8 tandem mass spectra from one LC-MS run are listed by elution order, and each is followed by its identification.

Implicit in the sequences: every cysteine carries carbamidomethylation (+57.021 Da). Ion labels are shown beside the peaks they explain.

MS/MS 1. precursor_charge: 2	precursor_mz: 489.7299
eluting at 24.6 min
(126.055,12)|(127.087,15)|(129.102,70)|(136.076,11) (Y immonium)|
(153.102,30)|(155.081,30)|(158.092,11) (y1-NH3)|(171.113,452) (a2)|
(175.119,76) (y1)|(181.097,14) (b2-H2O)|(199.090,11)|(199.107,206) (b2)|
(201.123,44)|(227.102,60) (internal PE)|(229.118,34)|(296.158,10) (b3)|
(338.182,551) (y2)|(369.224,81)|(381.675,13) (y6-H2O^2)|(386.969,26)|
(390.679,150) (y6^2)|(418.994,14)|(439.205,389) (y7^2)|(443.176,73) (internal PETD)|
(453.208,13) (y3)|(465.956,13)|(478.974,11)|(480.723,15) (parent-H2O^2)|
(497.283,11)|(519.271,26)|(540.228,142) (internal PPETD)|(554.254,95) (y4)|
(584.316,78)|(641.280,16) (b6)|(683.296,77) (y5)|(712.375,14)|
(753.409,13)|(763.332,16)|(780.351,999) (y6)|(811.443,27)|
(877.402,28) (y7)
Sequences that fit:
  TPPETDYR - firm
Protein match: Ubiquitin carboxyl-terminal hydrolase 25 (USP25, Q9UHP3) | Order taken from the database: none

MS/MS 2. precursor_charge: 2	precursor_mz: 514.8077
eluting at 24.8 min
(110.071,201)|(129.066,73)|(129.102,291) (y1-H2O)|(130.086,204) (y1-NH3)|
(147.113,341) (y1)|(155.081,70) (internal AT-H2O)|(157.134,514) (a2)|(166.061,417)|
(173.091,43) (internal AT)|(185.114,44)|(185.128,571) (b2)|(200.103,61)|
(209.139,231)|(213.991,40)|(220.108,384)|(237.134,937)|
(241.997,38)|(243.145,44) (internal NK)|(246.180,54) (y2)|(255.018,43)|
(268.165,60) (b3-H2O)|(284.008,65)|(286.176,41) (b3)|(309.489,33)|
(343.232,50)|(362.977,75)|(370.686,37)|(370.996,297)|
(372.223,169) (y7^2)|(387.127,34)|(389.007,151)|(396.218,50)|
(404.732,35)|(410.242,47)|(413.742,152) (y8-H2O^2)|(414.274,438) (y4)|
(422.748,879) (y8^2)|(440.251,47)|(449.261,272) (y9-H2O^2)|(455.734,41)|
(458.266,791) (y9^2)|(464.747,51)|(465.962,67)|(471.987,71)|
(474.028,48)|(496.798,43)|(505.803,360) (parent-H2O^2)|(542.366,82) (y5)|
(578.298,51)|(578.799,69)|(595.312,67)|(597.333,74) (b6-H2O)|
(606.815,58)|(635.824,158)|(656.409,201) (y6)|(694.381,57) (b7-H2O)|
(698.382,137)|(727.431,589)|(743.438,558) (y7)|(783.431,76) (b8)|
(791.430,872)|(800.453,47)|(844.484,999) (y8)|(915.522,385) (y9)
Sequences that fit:
  IATSNKPAVK - firm
Protein match: BTB/POZ domain-containing adapter for CUL3-mediated RhoA degradation protein 3 (KCTD10, Q9H3F6) | Order taken from the database: P7-A8

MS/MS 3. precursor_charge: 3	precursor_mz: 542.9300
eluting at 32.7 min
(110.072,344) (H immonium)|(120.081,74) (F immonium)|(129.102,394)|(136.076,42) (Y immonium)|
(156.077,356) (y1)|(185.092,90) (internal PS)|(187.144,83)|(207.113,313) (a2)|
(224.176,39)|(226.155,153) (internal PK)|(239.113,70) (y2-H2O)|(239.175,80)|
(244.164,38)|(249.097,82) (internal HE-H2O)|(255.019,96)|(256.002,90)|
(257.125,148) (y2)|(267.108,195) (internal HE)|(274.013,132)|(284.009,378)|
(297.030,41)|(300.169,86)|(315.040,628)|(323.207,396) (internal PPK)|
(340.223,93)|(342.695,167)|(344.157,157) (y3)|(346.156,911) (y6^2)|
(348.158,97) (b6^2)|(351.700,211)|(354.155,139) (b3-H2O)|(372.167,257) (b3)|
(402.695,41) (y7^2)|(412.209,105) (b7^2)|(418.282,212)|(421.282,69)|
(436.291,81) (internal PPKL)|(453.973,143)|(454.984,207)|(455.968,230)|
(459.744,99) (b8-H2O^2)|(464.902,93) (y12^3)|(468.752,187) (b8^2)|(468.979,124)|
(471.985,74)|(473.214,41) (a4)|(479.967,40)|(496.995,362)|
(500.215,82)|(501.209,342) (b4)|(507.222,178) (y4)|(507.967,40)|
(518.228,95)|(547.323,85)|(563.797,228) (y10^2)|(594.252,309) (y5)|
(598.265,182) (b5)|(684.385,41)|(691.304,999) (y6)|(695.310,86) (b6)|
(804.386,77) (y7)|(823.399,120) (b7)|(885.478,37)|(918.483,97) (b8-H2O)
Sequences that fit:
  SFHEPPKLPSYSTH - good
Protein match: Ubiquitin carboxyl-terminal hydrolase 25 (USP25, Q9UHP3) | Order taken from the database: S1-F2

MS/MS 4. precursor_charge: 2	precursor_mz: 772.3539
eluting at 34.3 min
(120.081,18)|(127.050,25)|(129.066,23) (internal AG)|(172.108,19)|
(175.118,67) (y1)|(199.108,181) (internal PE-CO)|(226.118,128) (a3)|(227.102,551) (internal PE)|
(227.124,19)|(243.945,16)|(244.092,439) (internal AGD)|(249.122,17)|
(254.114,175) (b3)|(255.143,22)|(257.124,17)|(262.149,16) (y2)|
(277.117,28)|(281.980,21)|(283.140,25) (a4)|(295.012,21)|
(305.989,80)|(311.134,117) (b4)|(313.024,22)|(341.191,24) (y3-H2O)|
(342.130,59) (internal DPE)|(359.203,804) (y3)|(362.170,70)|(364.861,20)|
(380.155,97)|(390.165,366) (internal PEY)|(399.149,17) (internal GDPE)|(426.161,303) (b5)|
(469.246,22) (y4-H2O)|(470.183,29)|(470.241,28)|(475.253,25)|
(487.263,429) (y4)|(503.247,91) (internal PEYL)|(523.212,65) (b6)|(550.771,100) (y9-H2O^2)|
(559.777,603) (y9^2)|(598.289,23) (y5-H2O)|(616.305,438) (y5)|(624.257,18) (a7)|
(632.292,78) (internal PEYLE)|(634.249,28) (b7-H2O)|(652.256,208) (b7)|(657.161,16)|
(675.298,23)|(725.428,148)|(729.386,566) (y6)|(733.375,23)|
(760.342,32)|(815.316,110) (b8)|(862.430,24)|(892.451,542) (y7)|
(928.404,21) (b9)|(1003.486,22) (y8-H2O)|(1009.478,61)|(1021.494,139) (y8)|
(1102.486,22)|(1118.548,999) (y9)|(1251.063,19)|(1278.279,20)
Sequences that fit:
  (pyro)-QAAGDPEYLEQPSR - firm
Protein match: Ubiquitin carboxyl-terminal hydrolase 25 (USP25, Q9UHP3) | Order taken from the database: Q1-A3

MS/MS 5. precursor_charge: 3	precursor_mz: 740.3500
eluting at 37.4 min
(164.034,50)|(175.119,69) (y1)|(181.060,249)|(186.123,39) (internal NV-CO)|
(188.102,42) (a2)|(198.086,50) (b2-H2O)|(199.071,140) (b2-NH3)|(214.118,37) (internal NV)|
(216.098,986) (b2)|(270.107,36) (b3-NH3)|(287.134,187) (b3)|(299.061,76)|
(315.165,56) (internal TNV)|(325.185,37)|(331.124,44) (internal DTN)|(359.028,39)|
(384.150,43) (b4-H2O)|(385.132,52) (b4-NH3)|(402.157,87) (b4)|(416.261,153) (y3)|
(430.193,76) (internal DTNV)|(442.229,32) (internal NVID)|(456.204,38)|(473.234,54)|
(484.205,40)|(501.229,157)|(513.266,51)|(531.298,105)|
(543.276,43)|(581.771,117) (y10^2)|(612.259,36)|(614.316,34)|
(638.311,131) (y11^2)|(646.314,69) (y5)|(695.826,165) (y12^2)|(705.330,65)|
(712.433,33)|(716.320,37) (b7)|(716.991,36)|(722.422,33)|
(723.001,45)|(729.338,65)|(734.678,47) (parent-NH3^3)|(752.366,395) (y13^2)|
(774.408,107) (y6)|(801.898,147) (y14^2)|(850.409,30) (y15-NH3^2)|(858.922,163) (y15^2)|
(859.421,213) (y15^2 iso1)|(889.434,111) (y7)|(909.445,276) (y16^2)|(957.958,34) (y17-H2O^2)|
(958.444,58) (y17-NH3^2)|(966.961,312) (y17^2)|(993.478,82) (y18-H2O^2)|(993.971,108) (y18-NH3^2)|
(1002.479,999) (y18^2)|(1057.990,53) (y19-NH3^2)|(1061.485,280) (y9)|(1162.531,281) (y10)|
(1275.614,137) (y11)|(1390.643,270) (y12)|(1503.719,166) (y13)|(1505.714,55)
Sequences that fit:
  SQADTNVIDLTGDDKDDLQR - firm
Protein match: Ubiquitin carboxyl-terminal hydrolase 25 (USP25, Q9UHP3) | Order taken from the database: S1-Q2, G12-D13, L18-Q19

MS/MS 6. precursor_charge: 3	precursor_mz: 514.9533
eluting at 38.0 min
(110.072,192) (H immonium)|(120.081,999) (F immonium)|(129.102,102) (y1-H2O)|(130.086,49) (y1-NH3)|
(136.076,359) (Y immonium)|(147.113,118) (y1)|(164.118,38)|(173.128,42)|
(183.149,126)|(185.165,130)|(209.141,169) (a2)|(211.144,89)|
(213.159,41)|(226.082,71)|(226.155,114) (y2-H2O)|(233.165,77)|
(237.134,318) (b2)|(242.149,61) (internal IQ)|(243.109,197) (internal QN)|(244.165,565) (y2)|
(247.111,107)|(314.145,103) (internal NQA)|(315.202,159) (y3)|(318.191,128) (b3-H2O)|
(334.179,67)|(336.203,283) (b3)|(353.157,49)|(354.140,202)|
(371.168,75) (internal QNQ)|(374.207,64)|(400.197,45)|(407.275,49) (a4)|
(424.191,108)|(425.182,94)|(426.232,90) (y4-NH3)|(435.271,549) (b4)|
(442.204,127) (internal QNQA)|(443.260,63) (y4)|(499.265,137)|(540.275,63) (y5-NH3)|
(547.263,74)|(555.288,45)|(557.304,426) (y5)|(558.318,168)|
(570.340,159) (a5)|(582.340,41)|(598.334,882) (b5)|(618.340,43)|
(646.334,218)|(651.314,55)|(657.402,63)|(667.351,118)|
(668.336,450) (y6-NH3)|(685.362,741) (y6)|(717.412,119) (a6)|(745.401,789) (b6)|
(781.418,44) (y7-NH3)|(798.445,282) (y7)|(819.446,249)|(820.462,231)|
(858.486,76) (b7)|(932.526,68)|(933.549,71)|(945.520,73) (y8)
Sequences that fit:
  HVVVYFIQNQAPK - firm
Protein match: Ubiquitin carboxyl-terminal hydrolase 25 (USP25, Q9UHP3) | Order taken from the database: H1-V2

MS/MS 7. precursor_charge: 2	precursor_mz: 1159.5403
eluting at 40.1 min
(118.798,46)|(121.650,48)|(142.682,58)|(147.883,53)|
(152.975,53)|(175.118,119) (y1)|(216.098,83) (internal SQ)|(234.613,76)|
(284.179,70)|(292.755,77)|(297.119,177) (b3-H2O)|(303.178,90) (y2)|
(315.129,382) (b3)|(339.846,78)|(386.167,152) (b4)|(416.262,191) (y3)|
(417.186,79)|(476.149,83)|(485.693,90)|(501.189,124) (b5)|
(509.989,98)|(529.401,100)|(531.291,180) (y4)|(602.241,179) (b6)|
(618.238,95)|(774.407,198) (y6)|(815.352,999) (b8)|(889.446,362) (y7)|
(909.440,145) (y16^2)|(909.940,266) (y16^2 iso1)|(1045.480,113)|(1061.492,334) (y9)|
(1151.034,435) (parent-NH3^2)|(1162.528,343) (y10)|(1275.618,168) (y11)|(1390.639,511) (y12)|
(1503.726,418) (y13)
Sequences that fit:
  (ac)-GSQADTNVIDLTGDDKDDLQR - firm
Protein match: Ubiquitin carboxyl-terminal hydrolase 25 (USP25, Q9UHP3) | Order taken from the database: G1-Q3, N7-V8, G13-D14, K16-D17

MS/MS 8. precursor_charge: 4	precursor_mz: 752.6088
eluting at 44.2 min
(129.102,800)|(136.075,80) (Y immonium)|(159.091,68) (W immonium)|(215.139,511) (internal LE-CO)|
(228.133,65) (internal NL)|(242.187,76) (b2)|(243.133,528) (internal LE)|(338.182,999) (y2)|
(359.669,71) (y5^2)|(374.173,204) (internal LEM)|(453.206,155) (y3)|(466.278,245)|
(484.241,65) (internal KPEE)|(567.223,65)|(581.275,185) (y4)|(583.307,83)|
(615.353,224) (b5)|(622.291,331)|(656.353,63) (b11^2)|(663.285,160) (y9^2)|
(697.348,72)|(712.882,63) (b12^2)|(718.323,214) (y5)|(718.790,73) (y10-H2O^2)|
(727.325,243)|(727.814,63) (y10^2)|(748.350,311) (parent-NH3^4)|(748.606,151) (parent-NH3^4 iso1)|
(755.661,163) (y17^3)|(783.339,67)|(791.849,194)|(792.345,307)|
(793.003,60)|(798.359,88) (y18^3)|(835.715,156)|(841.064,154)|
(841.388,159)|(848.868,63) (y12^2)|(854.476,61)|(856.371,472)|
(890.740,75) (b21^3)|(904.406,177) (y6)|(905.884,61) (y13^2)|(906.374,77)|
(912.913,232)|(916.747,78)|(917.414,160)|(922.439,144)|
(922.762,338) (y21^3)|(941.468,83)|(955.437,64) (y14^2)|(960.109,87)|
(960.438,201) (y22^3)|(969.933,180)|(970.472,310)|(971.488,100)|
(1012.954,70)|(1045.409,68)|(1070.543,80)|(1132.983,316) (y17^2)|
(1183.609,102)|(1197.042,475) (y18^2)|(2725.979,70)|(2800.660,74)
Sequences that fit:
  KLEMIKPEEVNLEEYEEWHQDYR - firm
Protein match: Ubiquitin carboxyl-terminal hydrolase 25 (USP25, Q9UHP3) | Order taken from the database: E3-I5, P7-E9, Y15-E17, Y22-R23

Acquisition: This sample is of Homo sapiens origin. The fragmentation method was HCD.